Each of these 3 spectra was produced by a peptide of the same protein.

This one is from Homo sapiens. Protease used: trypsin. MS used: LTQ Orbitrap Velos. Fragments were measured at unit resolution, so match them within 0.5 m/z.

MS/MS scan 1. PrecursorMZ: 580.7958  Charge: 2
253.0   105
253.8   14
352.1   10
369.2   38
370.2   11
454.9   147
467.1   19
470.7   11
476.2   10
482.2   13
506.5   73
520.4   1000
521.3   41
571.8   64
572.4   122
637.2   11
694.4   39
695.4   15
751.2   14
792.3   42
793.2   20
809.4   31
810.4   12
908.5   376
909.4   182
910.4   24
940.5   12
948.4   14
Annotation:
  520.4 b9^2
  908.5 b8
  909.4 b8 M+1
  454.9 b8^2
  253.0 y2
  571.8 p-18^2
  792.3 y7
  694.4 b6
  369.2 b3
  809.4 b7
  793.2 y7 M+1
  467.1 y4
  695.4 b6 M+1
  810.4 b7 M+1
  370.2 b3 M+1
Shortlist:
- LVRPEVDVMC: 99%

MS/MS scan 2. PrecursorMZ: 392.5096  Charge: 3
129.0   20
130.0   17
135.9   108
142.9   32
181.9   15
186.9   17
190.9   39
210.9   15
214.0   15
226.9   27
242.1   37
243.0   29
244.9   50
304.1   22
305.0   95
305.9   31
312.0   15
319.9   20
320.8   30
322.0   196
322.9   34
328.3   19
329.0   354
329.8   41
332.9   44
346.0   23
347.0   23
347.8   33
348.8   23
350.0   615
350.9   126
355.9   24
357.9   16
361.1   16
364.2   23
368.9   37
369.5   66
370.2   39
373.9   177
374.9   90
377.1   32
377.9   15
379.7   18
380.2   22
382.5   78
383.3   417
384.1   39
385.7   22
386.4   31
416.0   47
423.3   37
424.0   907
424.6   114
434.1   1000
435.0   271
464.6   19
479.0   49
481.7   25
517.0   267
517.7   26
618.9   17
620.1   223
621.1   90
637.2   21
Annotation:
  424.0 y7^2
  329.0 b4
  517.0 y9^2
  135.9 immonium Y
  481.7 y8^2
Shortlist:
- AAADPHECYAK: 85%
- none of these: 15%

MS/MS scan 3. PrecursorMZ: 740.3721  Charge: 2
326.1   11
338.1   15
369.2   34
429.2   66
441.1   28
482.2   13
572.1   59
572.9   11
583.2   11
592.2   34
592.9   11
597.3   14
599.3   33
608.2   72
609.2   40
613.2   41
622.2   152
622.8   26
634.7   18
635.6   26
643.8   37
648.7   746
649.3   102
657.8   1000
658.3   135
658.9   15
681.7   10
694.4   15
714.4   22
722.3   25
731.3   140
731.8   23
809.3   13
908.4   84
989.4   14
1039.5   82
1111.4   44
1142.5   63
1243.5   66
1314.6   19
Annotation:
  657.8 b12^2
  648.7 b12-18^2
  622.2 b11^2
  731.3 p-18^2
  908.4 b8
  1039.5 b9
  1243.5 b11
  1142.5 b10
  572.1 y5
  1111.4 y10
  369.2 b3
  441.1 y4
  1314.6 b12
  338.1 y3
  694.4 b6
Shortlist:
- LVRPEVDVMCTAF: 99%

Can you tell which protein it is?
Albumin (ALB, P02768).

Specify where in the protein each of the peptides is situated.
LVRPEVDVMC (139-148), LVRPEVDVMCTAF (139-151), AAADPHECYAK (386-396).

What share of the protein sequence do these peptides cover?
Coverage 4% (24/609 residues).